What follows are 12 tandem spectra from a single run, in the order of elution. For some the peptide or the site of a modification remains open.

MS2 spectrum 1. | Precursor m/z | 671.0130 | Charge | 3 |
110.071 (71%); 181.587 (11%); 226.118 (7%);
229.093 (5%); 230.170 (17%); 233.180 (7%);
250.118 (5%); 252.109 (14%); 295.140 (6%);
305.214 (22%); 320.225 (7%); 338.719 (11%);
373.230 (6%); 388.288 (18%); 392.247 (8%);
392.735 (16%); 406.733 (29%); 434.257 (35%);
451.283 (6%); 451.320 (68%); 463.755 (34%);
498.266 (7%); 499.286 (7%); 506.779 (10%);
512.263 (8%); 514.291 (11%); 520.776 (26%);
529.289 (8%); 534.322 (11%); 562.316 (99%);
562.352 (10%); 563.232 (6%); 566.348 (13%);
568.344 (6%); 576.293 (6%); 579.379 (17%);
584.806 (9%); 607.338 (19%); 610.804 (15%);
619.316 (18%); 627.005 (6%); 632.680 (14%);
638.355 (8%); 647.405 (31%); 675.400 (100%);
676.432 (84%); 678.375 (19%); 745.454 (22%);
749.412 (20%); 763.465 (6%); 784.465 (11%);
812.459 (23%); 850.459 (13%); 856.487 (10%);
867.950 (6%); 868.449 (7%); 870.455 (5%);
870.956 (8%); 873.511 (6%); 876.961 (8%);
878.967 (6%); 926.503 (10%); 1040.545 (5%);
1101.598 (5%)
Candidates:
- (tmtpro)-EQIHNNQS(ph)PQK(tmtpro) - 99%
Chemical formula: C70[13C]14H138N21[15N]4O29P
Cleavages seen: 10 of 10
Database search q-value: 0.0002
Protein match: Rhoptry protein ROP14 (PF3D7_0613300, C6KSX6)
Measured neutral mass: 2010.017 Da
Stretches of unproven order: none
Labelled peaks:
451.320 → y1
579.379 → y2
676.432 → y3
338.719 → y3(2+)
434.257 → b1
562.316 → b2
675.400 → b3
812.459 → b4
406.733 → b4(2+)
926.503 → b5
463.755 → b5(2+)
1040.545 → b6
520.776 → b6(2+)
584.806 → b7(2+)
562.352 → y2-NH3
745.454 → y4-H3PO4
373.230 → y4-H3PO4(2+)
873.511 → y5-H3PO4
1101.598 → y7-H3PO4
512.263 → b6-NH3(2+)
576.293 → b7-NH3(2+)
619.316 → b8-H3PO4(2+)
534.322 → a2
647.405 → a3
784.465 → a4
638.355 → precursor-H3PO4(3+)
226.118 → int(PQ)
229.093 → int(NN)
252.109 → int(HN)
110.071 → H immonium
305.214 → intact tag

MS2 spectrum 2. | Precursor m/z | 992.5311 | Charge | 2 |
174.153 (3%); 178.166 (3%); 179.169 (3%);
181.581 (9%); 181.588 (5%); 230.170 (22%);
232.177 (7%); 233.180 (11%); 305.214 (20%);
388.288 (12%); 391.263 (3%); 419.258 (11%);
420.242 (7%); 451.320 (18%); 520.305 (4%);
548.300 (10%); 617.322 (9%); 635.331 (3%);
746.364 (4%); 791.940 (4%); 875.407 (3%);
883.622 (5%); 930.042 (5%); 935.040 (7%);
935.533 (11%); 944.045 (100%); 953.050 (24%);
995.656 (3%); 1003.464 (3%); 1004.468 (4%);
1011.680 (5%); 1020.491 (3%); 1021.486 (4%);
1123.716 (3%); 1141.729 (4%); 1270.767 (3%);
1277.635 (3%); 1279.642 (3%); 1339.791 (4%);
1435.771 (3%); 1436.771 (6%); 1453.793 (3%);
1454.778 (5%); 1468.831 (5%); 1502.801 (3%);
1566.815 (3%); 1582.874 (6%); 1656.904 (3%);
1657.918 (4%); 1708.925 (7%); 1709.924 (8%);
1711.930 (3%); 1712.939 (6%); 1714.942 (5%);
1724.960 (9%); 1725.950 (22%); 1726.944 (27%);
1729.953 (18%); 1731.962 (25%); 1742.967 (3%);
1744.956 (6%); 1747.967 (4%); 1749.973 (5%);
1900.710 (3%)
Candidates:
- (tmtpro)-NES(ph)EEQK(tmtpro)K(tmtpro) - 99%
Chemical formula: C63[13C]21H142N15[15N]6O30P
Cleavages seen: 5 of 7
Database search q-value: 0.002
Protein match: CCR4-NOT transcription complex subunit 4, putative (PF3D7_1235300, Q8I569)
Measured neutral mass: 1983.048 Da
Stretches of unproven order: S3-E5
Labelled peaks:
451.320 → y1
883.622 → y2
1011.680 → y3
1436.771 → y6
419.258 → b1
548.300 → b2
617.322 → b3-H3PO4
746.364 → b4-H3PO4
875.407 → b5-H3PO4
1003.464 → b6-H3PO4
1435.771 → b7-H3PO4
391.263 → a1
520.305 → a2
305.214 → intact tag

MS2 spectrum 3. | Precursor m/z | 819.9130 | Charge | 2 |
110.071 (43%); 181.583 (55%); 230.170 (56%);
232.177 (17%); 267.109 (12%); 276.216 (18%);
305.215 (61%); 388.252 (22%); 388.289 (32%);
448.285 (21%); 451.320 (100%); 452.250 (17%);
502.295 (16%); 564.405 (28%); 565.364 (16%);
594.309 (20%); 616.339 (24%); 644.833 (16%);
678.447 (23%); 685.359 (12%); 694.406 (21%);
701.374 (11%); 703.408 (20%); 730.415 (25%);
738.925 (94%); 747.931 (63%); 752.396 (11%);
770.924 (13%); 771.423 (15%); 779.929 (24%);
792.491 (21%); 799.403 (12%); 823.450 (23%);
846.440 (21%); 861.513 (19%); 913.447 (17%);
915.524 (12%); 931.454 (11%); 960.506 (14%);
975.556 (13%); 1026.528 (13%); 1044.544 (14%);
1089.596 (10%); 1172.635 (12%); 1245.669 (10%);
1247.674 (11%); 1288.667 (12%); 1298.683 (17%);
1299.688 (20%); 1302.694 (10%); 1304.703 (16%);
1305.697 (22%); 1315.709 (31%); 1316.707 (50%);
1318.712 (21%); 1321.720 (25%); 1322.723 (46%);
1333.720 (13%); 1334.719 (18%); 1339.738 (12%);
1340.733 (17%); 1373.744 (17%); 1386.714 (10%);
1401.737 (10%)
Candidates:
- (tmtpro)-M(ox)NNS(ph)NNLK(tmtpro) - 99%
Chemical formula: C52[13C]14H114N15[15N]4O24PS
Cleavages seen: 5 of 7
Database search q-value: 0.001
Protein match: Protein HIRA (PF3D7_0501800, Q8I482)
Measured neutral mass: 1637.811 Da
Stretches of unproven order: N2-S4
Labelled peaks:
451.320 → y1
564.405 → y2
678.447 → y3
792.491 → y4
452.250 → b1
861.513 → y5-H3PO4
975.556 → y6-H3PO4
1089.596 → y7-H3PO4
502.295 → b2-CH4SO
616.339 → b3-CH4SO
770.924 → precursor-H3PO4(2+)
305.215 → intact tag
771.423 → precursor-H3PO4(2+) iso1

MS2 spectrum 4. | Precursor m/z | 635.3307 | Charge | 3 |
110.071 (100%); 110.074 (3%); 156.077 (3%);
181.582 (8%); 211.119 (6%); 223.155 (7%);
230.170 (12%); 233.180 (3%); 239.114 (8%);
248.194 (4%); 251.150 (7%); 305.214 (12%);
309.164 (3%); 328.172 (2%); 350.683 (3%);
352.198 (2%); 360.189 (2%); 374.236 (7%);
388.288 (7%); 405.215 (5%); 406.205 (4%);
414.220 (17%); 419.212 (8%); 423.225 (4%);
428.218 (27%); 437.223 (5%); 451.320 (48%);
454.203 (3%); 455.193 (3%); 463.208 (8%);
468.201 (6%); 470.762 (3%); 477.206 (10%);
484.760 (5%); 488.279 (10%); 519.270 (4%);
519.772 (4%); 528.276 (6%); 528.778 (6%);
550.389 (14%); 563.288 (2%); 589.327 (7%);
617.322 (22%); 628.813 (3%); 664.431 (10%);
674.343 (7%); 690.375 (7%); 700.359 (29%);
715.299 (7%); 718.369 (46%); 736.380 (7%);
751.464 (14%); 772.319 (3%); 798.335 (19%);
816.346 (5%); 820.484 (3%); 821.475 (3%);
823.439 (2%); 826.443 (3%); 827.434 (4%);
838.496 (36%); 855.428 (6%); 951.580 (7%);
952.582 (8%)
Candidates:
- (tmtpro)-S(ph)NETHISSNVK(tmtpro) - 99%
Chemical formula: C65[13C]14H133N18[15N]4O29P
Cleavages seen: 8 of 10
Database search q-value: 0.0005
Protein match: phosphoinositide 5-phosphatase (PF3D7_0705500, Q8IC15)
Measured neutral mass: 1902.970 Da
Stretches of unproven order: S1-E3
Labelled peaks:
451.320 → y1
550.389 → y2
664.431 → y3
751.464 → y4
838.496 → y5
951.580 → y6
715.299 → b3
816.346 → b4
477.206 → b5(2+)
820.484 → y5-H2O
821.475 → y5-NH3
488.279 → b2-H3PO4
617.322 → b3-H3PO4
718.369 → b4-H3PO4
798.335 → b4-H2O
855.428 → b5-H3PO4
428.218 → b5-H3PO4(2+)
468.201 → b5-H2O(2+)
484.760 → b6-H3PO4(2+)
528.276 → b7-H3PO4(2+)
628.813 → b9-H3PO4(2+)
211.119 → int(TH-CO)
223.155 → int(HI-CO)
239.114 → int(TH)
251.150 → int(HI)
352.198 → int(THI)
110.071 → H immonium
305.214 → intact tag
528.778 → b7-H3PO4(2+) iso1
952.582 → y6 iso1

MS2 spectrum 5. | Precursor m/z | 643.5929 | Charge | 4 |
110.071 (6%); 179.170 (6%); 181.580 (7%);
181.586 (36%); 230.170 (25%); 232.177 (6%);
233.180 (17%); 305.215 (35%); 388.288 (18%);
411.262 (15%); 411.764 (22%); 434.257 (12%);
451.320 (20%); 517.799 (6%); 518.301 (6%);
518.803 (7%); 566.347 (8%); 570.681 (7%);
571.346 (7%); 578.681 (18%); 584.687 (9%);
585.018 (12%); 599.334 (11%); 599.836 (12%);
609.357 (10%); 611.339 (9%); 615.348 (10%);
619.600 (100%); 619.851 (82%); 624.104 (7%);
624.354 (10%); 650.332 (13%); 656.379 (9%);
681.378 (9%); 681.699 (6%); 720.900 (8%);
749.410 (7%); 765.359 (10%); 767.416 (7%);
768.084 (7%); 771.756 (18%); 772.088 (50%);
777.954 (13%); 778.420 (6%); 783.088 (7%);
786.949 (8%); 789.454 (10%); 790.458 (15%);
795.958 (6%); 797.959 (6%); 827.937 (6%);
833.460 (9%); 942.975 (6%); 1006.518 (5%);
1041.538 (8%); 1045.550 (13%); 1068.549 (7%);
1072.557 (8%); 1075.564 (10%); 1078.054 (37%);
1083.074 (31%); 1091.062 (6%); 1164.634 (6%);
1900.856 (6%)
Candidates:
- (tmtpro)-ETDDK(tmtpro)IESGS(ph)VRDK(tmtpro) - 50%
- (tmtpro)-ETDDK(tmtpro)IES(ph)GSVRDK(tmtpro) - 40%
The doubt is over which residue is modified.
Protein match: Uncharacterized protein (PF3D7_1237900, Q8I544)
Measured neutral mass: 2570.342 Da
Labelled peaks for the leading candidate:
451.320 → y1
566.347 → y2
411.262 → y4(2+)
434.257 → b1
650.332 → b3
765.359 → b4
599.334 → b5(2+)
517.799 → y7-H3PO4(2+)
305.215 → intact tag
518.301 → y7-H3PO4(2+) iso1
518.803 → y7-H3PO4(2+) iso2
599.836 → b5(2+) iso1

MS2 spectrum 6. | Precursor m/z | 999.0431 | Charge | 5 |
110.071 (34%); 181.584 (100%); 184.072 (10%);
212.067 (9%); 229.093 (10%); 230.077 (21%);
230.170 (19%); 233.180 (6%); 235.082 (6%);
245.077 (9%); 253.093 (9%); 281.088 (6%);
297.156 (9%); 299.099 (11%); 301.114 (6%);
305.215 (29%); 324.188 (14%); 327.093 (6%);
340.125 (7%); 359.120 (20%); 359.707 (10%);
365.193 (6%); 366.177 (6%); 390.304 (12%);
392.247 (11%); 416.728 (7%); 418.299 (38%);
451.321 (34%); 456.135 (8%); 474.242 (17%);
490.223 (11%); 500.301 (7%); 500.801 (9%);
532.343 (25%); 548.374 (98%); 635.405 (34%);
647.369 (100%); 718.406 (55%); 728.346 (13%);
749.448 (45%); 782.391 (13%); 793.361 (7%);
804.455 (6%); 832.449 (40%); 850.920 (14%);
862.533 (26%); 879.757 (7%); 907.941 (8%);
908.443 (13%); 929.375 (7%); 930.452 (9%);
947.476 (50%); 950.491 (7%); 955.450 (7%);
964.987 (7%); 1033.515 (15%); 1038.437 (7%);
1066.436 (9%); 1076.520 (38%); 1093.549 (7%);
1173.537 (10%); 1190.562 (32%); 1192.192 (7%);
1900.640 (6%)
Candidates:
- (tmtpro)-LNDANDENIS(ph)NDENNANDENNVNHINHGYNDDHLNSPK(tmtpro) - 90%
Chemical formula: C188[13C]14H307N60[15N]4O82P
Cleavages seen: 18 of 37
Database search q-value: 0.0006
Protein match: TOG domain-containing protein (PF3D7_1322200, A0A5K1K9E8)
Measured neutral mass: 4990.179 Da
Stretches of unproven order: I9-A16, N17-I25, G28-D32
Labelled peaks:
451.321 → y1
548.374 → y2
635.405 → y3
749.448 → y4
862.533 → y5
500.301 → y6(2+)
782.391 → y11(2+)
850.920 → y12(2+)
907.941 → y13(2+)
955.450 → y22(3+)
418.299 → b1
532.343 → b2
647.369 → b3
718.406 → b4
832.449 → b5
947.476 → b6
1076.520 → b7
1190.562 → b8
930.452 → b6-NH3
1173.537 → b8-NH3
390.304 → a1
804.455 → a5
229.093 → int(NN)
230.077 → int(ND)
245.077 → int(DE)
253.093 → int(DH)
281.088 → int(IS(ph))
301.114 → int(NDA)
359.120 → int(NDE)
365.193 → int(NHI)
366.177 → int(DHL)
110.071 → H immonium
305.215 → intact tag
908.443 → y13(2+) iso1

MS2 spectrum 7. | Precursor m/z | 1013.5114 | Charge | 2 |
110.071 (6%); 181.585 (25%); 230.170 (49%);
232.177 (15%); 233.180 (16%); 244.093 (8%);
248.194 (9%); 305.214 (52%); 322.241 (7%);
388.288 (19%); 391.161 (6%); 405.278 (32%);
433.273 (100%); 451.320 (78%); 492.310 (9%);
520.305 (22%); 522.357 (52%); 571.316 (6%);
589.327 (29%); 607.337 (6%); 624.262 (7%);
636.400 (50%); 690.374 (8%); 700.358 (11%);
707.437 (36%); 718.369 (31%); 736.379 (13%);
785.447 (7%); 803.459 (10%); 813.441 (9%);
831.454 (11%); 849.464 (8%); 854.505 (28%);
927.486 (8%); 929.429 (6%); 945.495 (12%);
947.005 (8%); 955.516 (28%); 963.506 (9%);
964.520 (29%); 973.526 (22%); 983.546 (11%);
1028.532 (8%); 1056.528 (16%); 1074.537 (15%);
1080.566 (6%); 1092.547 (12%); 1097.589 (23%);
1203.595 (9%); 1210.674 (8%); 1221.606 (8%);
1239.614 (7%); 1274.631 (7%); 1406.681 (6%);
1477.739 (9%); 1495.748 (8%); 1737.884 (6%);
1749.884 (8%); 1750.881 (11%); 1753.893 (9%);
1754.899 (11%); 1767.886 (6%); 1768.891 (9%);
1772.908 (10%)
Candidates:
- (tmtpro)-QSS(ph)EINEFANAK(tmtpro) - 99%
Chemical formula: C72[13C]14H139N18[15N]4O31P
Cleavages seen: 10 of 11
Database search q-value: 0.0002
Protein match: Acetyl-CoA transporter, putative (PF3D7_1036800, Q8IJ40)
Measured neutral mass: 2025.008 Da
Stretches of unproven order: S3-E4
Labelled peaks:
451.320 → y1
522.357 → y2
636.400 → y3
707.437 → y4
854.505 → y5
983.546 → y6
1097.589 → y7
1210.674 → y8
433.273 → b1
520.305 → b2
929.429 → b5
1080.566 → y7-NH3
589.327 → b3-H3PO4
718.369 → b4-H3PO4
831.454 → b5-H3PO4
945.495 → b6-H3PO4
1074.537 → b7-H3PO4
1221.606 → b8-H3PO4
1406.681 → b10-H3PO4
405.278 → a1
492.310 → a2
964.520 → precursor-H3PO4(2+)
244.093 → int(NE)
391.161 → int(NEF)
305.214 → intact tag

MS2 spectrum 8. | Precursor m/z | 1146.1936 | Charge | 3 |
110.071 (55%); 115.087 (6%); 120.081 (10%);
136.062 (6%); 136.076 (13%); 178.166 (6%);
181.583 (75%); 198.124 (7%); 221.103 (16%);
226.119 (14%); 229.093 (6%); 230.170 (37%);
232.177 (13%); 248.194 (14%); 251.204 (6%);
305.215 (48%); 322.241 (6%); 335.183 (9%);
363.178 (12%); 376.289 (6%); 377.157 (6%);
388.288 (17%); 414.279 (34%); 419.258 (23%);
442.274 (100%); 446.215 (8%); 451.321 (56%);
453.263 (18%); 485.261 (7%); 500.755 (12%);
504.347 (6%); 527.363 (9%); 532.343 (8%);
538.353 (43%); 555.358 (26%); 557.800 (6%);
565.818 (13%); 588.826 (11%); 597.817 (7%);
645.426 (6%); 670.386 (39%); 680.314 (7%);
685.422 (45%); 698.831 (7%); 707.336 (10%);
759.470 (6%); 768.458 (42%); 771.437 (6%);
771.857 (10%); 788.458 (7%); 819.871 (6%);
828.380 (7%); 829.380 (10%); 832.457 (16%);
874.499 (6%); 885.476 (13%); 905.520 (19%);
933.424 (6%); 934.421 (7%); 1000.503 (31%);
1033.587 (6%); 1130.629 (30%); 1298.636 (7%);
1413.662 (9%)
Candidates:
- (tmtpro)-HIDTNDLS(ph)DDENLDNFPQHM(ox)FSK(tmtpro) - 99%
Chemical formula: C132[13C]14H221N34[15N]4O53PS
Cleavages seen: 12 of 22
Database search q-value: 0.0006
Protein match: DNA replication ATP-dependent helicase/nuclease DNA2, putative (PF3D7_1106700, Q8IIT6)
Measured neutral mass: 3435.559 Da
Stretches of unproven order: L7-F16, P17-Q18
Labelled peaks:
451.321 → y1
538.353 → y2
685.422 → y3
832.457 → y4
485.261 → y5(2+)
597.817 → y7(2+)
442.274 → b1
555.358 → b2
670.386 → b3
771.437 → b4
885.476 → b5
1000.503 → b6
500.755 → b6(2+)
768.458 → y4-CH4SO
905.520 → y5-CH4SO
453.263 → y5-CH4SO(2+)
1130.629 → y7-CH4SO
565.818 → y7-CH4SO(2+)
828.380 → b12-H3PO4(2+)
414.279 → a1
527.363 → a2
198.124 → int(PQ-CO)
226.119 → int(PQ)
363.178 → int(PQH)
110.071 → H immonium
120.081 → F immonium
305.215 → intact tag

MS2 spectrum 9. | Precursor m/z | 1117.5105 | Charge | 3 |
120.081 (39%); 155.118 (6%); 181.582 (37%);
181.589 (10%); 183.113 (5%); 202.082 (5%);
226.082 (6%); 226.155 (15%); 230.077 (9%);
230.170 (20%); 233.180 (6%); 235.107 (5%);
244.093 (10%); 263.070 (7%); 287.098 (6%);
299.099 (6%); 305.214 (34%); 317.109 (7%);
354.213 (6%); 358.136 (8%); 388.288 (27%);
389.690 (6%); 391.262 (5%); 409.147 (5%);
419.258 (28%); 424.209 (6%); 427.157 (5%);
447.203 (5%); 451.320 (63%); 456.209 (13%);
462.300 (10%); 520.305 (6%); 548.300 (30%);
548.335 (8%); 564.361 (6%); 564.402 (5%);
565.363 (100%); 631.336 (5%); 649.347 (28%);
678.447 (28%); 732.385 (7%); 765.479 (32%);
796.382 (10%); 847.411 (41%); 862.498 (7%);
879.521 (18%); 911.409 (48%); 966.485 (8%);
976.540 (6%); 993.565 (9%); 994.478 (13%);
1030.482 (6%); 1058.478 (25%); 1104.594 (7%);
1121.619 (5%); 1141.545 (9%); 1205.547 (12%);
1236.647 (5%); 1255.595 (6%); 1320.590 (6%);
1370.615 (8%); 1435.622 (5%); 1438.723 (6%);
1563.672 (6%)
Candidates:
- (tmtpro)-NETM(ox)DFFNDGAAS(ph)ISNDQNNSINK(tmtpro) - 50%
- (tmtpro)-NETM(ox)DFFNDGAASIS(ph)NDQNNSINK(tmtpro) - 45%
The doubt is over which residue is modified.
Protein match: Clathrin heavy chain (PF3D7_1219100, Q8I5L6)
Measured neutral mass: 3349.510 Da
Labelled peaks for the leading candidate:
451.320 → y1
565.363 → y2
678.447 → y3
765.479 → y4
879.521 → y5
993.565 → y6
1121.619 → y7
1236.647 → y8
419.258 → b1
548.300 → b2
649.347 → b3
796.382 → b4
911.409 → b5
1058.478 → b6
1205.547 → b7
548.335 → y2-NH3
862.498 → y5-NH3
976.540 → y6-NH3
1104.594 → y7-NH3
631.336 → b3-H2O
732.385 → b4-CH4SO
847.411 → b5-CH4SO
994.478 → b6-CH4SO
1141.545 → b7-CH4SO
1255.595 → b8-CH4SO
1370.615 → b9-CH4SO
391.262 → a1
520.305 → a2
1030.482 → a6
202.082 → int(SN)
230.077 → int(ND)
244.093 → int(DQ)
263.070 → int(M(ox)D)
287.098 → int(NDG)
299.099 → int(SND-H2O)
317.109 → int(SND)
358.136 → int(NDQ)
120.081 → F immonium
305.214 → intact tag

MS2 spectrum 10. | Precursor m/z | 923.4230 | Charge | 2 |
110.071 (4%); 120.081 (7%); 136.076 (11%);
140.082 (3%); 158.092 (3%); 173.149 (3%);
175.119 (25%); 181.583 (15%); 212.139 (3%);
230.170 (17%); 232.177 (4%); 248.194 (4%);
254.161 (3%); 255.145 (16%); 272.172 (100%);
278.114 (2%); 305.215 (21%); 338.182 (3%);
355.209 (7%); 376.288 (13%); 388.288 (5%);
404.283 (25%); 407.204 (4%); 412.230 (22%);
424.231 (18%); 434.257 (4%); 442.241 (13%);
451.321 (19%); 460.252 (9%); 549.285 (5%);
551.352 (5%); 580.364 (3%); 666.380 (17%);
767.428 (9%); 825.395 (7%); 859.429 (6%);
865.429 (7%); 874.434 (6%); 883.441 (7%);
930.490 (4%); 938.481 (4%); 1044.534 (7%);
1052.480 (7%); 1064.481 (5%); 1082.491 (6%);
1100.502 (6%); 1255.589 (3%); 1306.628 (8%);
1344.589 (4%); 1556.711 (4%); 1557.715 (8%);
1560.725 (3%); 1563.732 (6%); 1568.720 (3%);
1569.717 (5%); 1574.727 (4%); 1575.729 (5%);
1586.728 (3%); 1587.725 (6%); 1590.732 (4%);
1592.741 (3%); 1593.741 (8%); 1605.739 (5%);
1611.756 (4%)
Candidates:
- (tmtpro)-VFDTYNFDST(ph)PR - 98%
Chemical formula: C74[13C]7H118N17[15N]2O28P
Cleavages seen: 9 of 11
Protein match: Protein phosphatase PPM11, putative (PF3D7_1208900, Q8I5V9)
Measured neutral mass: 1844.831 Da
Stretches of unproven order: F7-D8, S9-T10
Labelled peaks:
175.119 → y1
272.172 → y2
404.283 → b1
551.352 → b2
666.380 → b3
767.428 → b4
930.490 → b5
1044.534 → b6
1306.628 → b8
158.092 → y1-NH3
254.161 → y2-H2O
255.145 → y2-NH3
355.209 → y3-H3PO4
442.241 → y4-H3PO4
1082.491 → y9-H3PO4
1344.589 → y11-H3PO4
376.288 → a1
874.434 → precursor-H3PO4(2+)
278.114 → int(YN)
120.081 → F immonium
136.076 → Y immonium
305.215 → intact tag

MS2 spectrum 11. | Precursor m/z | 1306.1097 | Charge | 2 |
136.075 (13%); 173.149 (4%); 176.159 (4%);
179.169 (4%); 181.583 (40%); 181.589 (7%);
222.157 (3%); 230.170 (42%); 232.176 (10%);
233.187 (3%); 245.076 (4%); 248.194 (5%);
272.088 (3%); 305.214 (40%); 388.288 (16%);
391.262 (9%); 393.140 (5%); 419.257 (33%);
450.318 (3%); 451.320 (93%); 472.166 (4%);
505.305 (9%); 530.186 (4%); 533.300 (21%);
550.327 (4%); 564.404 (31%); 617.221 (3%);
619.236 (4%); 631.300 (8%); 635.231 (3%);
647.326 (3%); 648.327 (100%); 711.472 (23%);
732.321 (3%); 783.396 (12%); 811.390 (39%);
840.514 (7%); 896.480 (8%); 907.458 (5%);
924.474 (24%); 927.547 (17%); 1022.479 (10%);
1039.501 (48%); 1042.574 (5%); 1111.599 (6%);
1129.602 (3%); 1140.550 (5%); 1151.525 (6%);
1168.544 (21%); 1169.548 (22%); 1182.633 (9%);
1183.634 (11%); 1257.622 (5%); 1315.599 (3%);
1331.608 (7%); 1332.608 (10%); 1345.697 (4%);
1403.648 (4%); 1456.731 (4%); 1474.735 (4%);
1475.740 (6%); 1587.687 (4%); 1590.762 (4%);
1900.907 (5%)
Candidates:
- (tmtpro)-NNDYLDEYAS(ph)DSEFLK(tmtpro) - 99%
Chemical formula: C100[13C]14H170N21[15N]4O42P
Cleavages seen: 14 of 15
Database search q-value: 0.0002
Protein match: NE-rich protein (PF3D7_0723800, Q8IBL5)
Measured neutral mass: 2610.205 Da
Stretches of unproven order: A9-S10
Labelled peaks:
451.320 → y1
564.404 → y2
711.472 → y3
840.514 → y4
927.547 → y5
1042.574 → y6
419.257 → b1
533.300 → b2
648.327 → b3
811.390 → b4
924.474 → b5
1039.501 → b6
1168.544 → b7
1331.608 → b8
1111.599 → y7-H3PO4
1182.633 → y8-H3PO4
1345.697 → y9-H3PO4
1474.735 → y10-H3PO4
631.300 → b3-NH3
1022.479 → b6-NH3
1151.525 → b7-NH3
391.262 → a1
505.305 → a2
783.396 → a4
896.480 → a5
1140.550 → a7
245.076 → int(DE)
393.140 → int(NDY)
136.075 → Y immonium
305.214 → intact tag
1169.548 → b7 iso1
1183.634 → y8-H3PO4 iso1
1332.608 → b8 iso1

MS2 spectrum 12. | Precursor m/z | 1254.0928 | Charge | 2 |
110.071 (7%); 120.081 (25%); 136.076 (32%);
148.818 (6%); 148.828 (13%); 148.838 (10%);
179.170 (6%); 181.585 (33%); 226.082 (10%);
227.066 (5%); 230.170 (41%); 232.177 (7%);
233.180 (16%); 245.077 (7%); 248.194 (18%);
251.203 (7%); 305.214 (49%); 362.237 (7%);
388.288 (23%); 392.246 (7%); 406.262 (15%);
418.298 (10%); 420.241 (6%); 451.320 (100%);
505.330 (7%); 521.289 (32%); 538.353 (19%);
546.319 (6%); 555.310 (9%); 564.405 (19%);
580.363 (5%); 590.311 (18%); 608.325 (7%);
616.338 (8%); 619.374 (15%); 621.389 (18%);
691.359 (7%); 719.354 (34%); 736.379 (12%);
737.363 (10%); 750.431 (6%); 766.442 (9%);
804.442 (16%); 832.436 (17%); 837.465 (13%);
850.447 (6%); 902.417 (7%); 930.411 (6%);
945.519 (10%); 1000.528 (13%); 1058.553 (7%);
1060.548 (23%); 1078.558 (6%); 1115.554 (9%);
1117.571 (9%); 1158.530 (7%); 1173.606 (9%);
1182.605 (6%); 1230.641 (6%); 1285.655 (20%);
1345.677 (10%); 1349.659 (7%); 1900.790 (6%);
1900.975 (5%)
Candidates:
- (tmtpro)-TDS(ph)EILDGLDYSEM(ox)SK(tmtpro) - 99%
Chemical formula: C91[13C]14H170N19[15N]4O42PS
Cleavages seen: 6 of 15
Protein match: cAMP-dependent protein kinase regulatory subunit (PF3D7_1223100, Q7KQK0)
Measured neutral mass: 2506.171 Da
Stretches of unproven order: S3-I5, L6-D7, G8-M14
Labelled peaks:
451.320 → y1
538.353 → y2
1349.659 → y9
406.262 → b1
521.289 → b2
930.411 → b5
1158.530 → b7
621.389 → y3-CH4SO
750.431 → y4-CH4SO
837.465 → y5-CH4SO
1000.528 → y6-CH4SO
1115.554 → y7-CH4SO
1285.655 → y9-CH4SO
590.311 → b3-H3PO4
719.354 → b4-H3PO4
832.436 → b5-H3PO4
945.519 → b6-H3PO4
1060.548 → b7-H3PO4
1117.571 → b8-H3PO4
1345.677 → b10-H3PO4
902.417 → a5
136.076 → Y immonium
305.214 → intact tag

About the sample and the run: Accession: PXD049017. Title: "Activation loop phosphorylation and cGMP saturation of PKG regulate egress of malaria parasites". Source organism: Plasmodium falciparum 3D7. Saponin-lysed schizonts, urea extraction, LysC/trypsin digestion, TMTpro 18-plex labelling, SMOAC (TiO2 and Fe-NTA) phosphopeptide enrichment, high-pH reversed-phase fractionation; nanoLC on 50 cm EASY-Spray column, Orbitrap DDA with HCD MS2 and SPS MS3. Conditions of this sample: strain: 3D7; material: schizonts; treatment: compound 2 for 2 h then washout for 15 min; extract: phosphopeptides (SMOAC TiO2 and Fe-NTA), high pH reversed-phase fraction; tmt mix: PKG-GFP control, pkg T695A and pkg T695E lines (rapamycin treated), 3 biological x 2 technical replicates; fraction: 4. Enzyme: trypsin. Instrument used: Orbitrap Eclipse. Fragmentation used: HCD.